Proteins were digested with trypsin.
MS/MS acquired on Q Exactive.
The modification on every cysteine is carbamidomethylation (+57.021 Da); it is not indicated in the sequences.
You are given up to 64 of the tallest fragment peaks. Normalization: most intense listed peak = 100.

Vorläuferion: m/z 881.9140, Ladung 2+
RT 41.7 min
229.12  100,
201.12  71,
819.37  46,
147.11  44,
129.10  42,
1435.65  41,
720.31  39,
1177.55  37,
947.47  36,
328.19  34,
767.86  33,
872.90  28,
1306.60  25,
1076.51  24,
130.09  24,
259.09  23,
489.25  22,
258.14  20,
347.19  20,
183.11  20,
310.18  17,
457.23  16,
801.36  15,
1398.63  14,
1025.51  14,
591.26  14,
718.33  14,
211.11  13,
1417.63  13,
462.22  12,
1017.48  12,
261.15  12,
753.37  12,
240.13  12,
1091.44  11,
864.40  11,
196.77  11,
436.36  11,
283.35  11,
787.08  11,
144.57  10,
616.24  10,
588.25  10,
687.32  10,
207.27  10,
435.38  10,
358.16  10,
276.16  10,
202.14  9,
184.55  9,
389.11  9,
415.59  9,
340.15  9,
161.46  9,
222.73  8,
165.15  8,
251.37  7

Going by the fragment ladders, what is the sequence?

The 2+ precursor ion, m/z 881.9140, has neutral mass 1761.813 Da.

y fragments, read from the C-terminus, starting with one water and one proton (19.018):
y1 147.11: +128.09 = K
y2 276.16: +129.05 = E
y3 347.19: +71.03 = A
y4 462.22: +115.03 = D
y5 591.26: +129.04 = E
y6 720.31: +129.05 = E
y7 819.37: +99.06 = V
y8 947.47: +128.10 = K
y9 1076.51: +129.04 = E
y10 1177.55: +101.04 = T
y11 1306.60: +129.05 = E
y12 1435.65: +129.05 = E
The last y ion falls 327.17 short of MH+, which corresponds to a gap, left open

Reading from the N-terminal end, the b series starts at a proton (1.007):
b2 229.12: +228.11 = possibly D + L/I, or E + V, or M + P (order not shown)
b3 328.19: +99.07 = V
b4 457.23: +129.04 = E
b6 687.32: +230.09 = possibly E + T, or M + V (order not shown)

Together the steps give [228.11 Da]VEETEKVEEDAEK, with each open stretch written as its mass.

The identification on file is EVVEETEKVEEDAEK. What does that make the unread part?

228.11: EV, 228.111 by calculation
Whole peptide: calculated 1761.816 Da, measured 1761.813.

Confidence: 0.99
What each peak is:
b2 229.12
a2 201.12
y7 819.37
y1 147.11
y1-H2O 129.10
y12 1435.65
y6 720.31
y10 1177.55
y8 947.47
b3 328.19
y13++ 767.86
precursor-H2O++ 872.90
y11 1306.60
y9 1076.51
y1-NH3 130.09
internal-EE 259.09
y2-H2O 258.14
y3 347.19
b3-H2O 310.18
b4 457.23
y7-H2O 801.36
b12-H2O 1398.63
b9-H2O 1025.51
y5 591.26
y12++ 718.33
b2-H2O 211.11
y12-H2O 1417.63
y4 462.22
b6 687.32
internal-VEE 358.16
y2 276.16
internal-VEE-H2O 340.15